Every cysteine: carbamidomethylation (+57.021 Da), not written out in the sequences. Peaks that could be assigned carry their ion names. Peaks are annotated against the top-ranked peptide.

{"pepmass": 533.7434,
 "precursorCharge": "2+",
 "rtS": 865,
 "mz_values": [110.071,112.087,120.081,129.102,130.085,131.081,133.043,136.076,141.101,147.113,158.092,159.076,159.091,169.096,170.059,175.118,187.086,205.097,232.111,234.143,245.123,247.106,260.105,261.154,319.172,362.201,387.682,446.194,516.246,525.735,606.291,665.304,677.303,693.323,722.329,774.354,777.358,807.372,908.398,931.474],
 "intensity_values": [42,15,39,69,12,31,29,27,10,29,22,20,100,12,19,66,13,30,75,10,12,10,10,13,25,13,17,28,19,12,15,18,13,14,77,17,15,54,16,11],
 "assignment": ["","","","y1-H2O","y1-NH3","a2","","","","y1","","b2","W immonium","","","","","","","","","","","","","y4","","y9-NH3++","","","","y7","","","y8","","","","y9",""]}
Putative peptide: SAWGSSESGAK - high
Formula: C44H67N13O18; Theoretical neutral mass: 1065.4727 Da; Precursor mass error: -0.4 ppm; Matched intensity: 38%; Bonds covered: 5 of 10; Order not fixed by the main ion series: S1-A2, S5-E7, S8-A10

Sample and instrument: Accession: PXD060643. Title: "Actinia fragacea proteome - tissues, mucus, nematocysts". Biological source: Actinia fragacea. Sample conditions: material: nematocysts; extract: SDT buffer protein extract, trypsin digest. The digesting enzyme was trypsin. Data were collected on Q Exactive HF.